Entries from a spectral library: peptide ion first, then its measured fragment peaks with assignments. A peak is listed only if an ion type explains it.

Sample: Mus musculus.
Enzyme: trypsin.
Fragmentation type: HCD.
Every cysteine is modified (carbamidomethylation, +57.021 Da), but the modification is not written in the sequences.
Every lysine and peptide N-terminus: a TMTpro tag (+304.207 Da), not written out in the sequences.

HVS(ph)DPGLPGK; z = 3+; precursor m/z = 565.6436
155.082, 0.07 [int PG]
221.641, 0.03 [b1++]
268.166, 0.02 [int PGL]
303.202, 0.33 [y3++]
305.215, 0.05 [intact tag]
305.686, 0.03 [b3-H3PO4++]
363.200, 0.58 [b4-H3PO4++]
411.726, 0.07 [b5-H3PO4++]
412.188, 0.17 [b4++]
414.280, 0.04 [a1]
440.237, 0.50 [b6-H3PO4++]
442.275, 0.19 [b1]
451.321, 0.17 [y1]
489.226, 0.10 [b6++]
496.779, 0.02 [b7-H3PO4++]
508.343, 0.41 [y2]
532.984, 0.04 [prec-H3PO4+++]
541.343, 0.08 [b2]
605.396, 1.00 [y3]
610.365, 0.04 [b3-H3PO4]
718.481, 0.02 [y4]
725.392, 0.28 [b4-H3PO4]
823.369, 0.05 [b4]
879.466, 0.09 [b6-H3PO4]
992.550, 0.05 [b7-H3PO4]
Match confidence: very strong, 99%

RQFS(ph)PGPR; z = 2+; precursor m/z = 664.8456
175.120, 0.03 [y1]
255.146, 0.02 [y2-NH3]
272.173, 0.03 [y2]
409.221, 0.02 [y4-NH3]
426.247, 0.22 [y4]
461.317, 0.02 [b1]
589.376, 0.01 [b2]
615.856, 1.00 [prec-H3PO4++]
708.450, 0.02 [a3]
736.445, 0.01 [b3]
770.397, 0.02 [y7-H3PO4]
805.466, 0.17 [b4-H3PO4]
959.538, 0.01 [b6-H3PO4]
Match confidence: very strong, 99%

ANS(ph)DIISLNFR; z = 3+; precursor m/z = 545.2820
120.081, 0.06 [imm. F]
158.093, 0.03 [y1-NH3]
173.129, 0.06 [int IS-CO]
175.119, 0.10 [y1]
183.113, 0.02 [int IS-H2O]
201.124, 0.07 [int IS]
228.135, 0.02 [int LN]
234.124, 0.03 [int NF-CO]
262.119, 0.03 [int NF]
305.162, 0.06 [y2-NH3]
305.215, 0.05 [intact tag]
315.166, 0.06 [int SLN]
322.188, 0.04 [y2]
348.257, 0.02 [a1]
376.252, 0.21 [b1]
419.205, 0.07 [y3-NH3]
436.231, 0.12 [y3]
490.296, 0.10 [b2]
549.316, 0.19 [y4]
559.317, 0.09 [b3-H3PO4]
618.337, 0.02 [y5-H2O]
619.321, 0.04 [y5-NH3]
636.348, 1.00 [y5]
674.344, 0.79 [b4-H3PO4]
731.421, 0.03 [y6-H2O]
732.406, 0.02 [y6-NH3]
749.432, 0.65 [y6]
772.321, 0.26 [b4]
787.428, 0.23 [b5-H3PO4]
857.410, 0.06 [a5]
862.516, 0.04 [y7]
885.405, 0.07 [b5]
Match confidence: very strong, 99%

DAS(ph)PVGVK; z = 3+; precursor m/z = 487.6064
305.216, 0.07 [intact tag]
420.243, 0.27 [b1]
451.322, 0.96 [y1]
491.281, 0.07 [b2]
550.391, 0.20 [y2]
560.302, 0.64 [b3-H3PO4]
607.413, 1.00 [y3]
657.356, 0.09 [b4-H3PO4]
706.482, 0.08 [y4]
756.425, 0.07 [b5-H3PO4]
813.446, 0.17 [b6-H3PO4]
Match confidence: very strong, 99%